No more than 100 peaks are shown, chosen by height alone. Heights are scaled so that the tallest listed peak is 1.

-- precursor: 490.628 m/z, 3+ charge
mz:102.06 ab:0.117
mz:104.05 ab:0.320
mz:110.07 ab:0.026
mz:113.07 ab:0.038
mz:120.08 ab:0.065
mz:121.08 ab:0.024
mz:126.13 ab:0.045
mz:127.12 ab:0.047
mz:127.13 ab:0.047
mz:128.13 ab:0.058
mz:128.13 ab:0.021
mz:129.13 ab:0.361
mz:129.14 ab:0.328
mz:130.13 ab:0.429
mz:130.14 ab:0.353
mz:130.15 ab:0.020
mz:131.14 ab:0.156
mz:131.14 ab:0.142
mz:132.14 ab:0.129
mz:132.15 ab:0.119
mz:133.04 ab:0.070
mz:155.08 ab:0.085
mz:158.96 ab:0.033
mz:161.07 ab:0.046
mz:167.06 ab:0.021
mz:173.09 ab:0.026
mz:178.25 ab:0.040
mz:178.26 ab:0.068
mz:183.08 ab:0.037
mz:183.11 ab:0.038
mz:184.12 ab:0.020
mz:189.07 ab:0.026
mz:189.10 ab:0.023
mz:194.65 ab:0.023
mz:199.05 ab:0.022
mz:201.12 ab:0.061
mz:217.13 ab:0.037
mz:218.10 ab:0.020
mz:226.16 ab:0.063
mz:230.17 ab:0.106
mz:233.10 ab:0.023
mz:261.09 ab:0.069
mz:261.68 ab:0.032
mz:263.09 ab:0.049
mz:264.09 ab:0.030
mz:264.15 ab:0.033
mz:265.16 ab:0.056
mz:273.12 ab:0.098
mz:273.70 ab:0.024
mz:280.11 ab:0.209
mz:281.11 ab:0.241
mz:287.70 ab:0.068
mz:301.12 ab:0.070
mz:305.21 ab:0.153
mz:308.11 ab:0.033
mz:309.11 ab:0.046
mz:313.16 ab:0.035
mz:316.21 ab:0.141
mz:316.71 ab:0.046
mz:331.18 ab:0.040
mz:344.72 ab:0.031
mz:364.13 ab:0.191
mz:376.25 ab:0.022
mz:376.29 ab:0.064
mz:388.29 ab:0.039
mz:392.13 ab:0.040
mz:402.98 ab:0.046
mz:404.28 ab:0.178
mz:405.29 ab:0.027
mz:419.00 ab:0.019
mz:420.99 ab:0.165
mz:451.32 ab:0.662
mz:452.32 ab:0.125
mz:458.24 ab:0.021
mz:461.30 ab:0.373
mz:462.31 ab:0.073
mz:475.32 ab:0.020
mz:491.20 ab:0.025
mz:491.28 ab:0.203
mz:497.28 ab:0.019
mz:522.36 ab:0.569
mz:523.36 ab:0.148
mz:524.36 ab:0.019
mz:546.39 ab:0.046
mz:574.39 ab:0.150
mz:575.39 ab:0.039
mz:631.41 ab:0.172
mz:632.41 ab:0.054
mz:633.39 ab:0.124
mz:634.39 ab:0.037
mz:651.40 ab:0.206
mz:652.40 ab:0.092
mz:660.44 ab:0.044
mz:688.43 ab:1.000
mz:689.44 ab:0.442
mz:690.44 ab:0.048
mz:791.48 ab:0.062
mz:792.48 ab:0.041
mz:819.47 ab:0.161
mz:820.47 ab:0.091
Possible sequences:
1) [TMTpro]-VGLGGMEAK[TMTpro] | almost certain, 99%
PTMs: a TMTpro tag on the N-terminus and a TMTpro tag on K9; Formula: C52[13C]14H114N12[15N]4O18S
Peak assignments:
ion	m/z
imm(E)	102.06
imm(M)	104.05
reporter ion	126.13
reporter ion	127.12
reporter ion	127.13
reporter ion	128.13
reporter ion	128.13
reporter ion	129.13
reporter ion	129.14
reporter ion	130.13
reporter ion	130.14
reporter ion	130.15
reporter ion	131.14
reporter ion	131.14
reporter ion	132.14
reporter ion	132.15
int(GM-CO)	161.07
int(GM)	189.07
y1++	226.16
int(ME-CO)	233.10
int(ME)	261.09
y2++	261.68
tag ion	305.21
a1	376.29
b1	404.28
b1 isotope	405.29
y1	451.32
y1 isotope	452.32
b2	461.30
b2 isotope	462.31
y2	522.36
y2 isotope	523.36
y2 2nd isotope	524.36
a3	546.39
b3	574.39
b3 isotope	575.39
b4	631.41
b4 isotope	632.41
y3-H2O	633.39
y3-H2O isotope	634.39
y3	651.40
y3 isotope	652.40
a5	660.44
b5	688.43
b5 isotope	689.44
b5 2nd isotope	690.44
a6	791.48
a6 isotope	792.48
b6	819.47
b6 isotope	820.47

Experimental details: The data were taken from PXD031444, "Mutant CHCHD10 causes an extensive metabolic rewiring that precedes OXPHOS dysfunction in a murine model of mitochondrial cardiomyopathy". Sample species: Mus musculus. Sample details: material: heart. The digesting enzyme was trypsin. Measured on Orbitrap Fusion Lumos (HCD).